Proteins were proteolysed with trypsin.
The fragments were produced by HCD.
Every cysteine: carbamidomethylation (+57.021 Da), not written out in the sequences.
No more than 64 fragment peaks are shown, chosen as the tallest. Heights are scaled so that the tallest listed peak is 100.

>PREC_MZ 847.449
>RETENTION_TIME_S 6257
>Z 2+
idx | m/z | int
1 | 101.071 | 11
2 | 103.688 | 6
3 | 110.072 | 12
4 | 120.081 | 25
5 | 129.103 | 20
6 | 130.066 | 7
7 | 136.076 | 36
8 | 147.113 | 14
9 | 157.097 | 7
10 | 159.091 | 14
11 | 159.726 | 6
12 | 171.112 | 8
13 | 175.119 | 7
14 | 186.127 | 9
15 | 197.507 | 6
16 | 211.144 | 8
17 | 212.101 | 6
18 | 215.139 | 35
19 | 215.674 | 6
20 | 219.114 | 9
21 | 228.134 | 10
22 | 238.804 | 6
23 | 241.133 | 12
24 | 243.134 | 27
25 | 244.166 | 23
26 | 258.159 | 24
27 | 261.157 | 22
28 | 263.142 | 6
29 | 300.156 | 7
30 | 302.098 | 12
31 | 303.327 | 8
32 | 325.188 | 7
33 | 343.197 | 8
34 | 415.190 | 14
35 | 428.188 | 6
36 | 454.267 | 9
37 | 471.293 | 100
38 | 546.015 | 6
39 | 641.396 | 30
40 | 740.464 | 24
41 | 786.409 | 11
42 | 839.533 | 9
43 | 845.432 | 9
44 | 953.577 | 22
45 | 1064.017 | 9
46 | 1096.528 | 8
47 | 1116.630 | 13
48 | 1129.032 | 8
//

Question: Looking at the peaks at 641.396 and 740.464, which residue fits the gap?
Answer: Measured gap 99.068 versus residue mass 99.068: a match to valine (V).

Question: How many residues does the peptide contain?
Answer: It contains 15 residues.

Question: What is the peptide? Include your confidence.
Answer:
  IEGDYYNVVGLPLNK, probability 0.99

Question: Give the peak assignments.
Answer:
y1-H2O 129.103
Y immonium 136.076
y1 147.113
int. VG 157.097
int. GL 171.112
int. LP 211.144
a2 215.139
int. LN 228.134
b2 243.134
y2 261.157
b3 300.156
int. EGD 302.098
int. PLN 325.188
y4-NH3 454.267
y4 471.293
y6 641.396
y7 740.464
y8 839.533
y9 953.577
y10 1116.630

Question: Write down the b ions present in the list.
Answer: b2 and b3.

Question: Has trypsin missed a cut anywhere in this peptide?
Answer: None were missed.

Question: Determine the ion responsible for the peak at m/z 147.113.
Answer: The ion y1 accounts for m/z 147.113: the last residue (K), charge 1+.

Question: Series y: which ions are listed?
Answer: y1, y2, y4, y6, y7, y8, y9 and y10.